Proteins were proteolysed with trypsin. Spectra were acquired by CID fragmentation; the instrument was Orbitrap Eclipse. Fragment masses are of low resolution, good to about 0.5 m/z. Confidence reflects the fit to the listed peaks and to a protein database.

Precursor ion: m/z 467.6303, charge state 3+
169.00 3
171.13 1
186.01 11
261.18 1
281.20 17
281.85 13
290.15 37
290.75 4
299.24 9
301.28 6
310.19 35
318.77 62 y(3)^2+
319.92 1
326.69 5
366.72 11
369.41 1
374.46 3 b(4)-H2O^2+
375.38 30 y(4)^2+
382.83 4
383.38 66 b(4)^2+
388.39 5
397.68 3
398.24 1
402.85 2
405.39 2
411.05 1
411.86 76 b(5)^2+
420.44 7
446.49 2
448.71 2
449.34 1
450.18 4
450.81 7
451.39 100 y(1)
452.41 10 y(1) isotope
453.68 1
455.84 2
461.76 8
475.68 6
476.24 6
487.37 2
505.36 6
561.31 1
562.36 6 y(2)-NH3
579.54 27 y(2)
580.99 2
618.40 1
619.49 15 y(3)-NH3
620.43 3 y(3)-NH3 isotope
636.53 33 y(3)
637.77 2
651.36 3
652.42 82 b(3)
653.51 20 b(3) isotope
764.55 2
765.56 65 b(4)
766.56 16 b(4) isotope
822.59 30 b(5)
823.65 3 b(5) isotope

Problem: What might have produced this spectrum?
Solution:
  [+304.2071]-SLFLGQK[+304.2071] | strong